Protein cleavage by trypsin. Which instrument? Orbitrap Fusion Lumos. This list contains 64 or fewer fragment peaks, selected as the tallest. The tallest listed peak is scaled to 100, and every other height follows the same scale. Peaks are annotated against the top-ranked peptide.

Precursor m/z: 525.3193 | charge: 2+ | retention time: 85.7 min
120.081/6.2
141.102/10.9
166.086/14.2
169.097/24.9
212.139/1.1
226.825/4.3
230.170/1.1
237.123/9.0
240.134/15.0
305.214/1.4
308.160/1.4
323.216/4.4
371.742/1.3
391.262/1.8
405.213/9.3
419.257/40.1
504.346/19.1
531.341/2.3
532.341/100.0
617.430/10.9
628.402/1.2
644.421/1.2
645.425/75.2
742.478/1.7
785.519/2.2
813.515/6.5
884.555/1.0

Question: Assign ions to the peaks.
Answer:
166.086	y1
237.123	y2
308.160	y3
405.213	y4
419.257	b1
532.341	b2
645.425	b3
742.478	b4
813.515	b5
884.555	b6
628.402	b3-17
391.262	a1
504.346	a2
617.430	a3
785.519	a5
141.102	internal PA-28
169.097	internal PA
240.134	internal PAA
120.081	Imm-F
305.214	cleaved tag

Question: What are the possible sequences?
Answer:
1. (+304.21)-NLLPAAF: very strong, 99%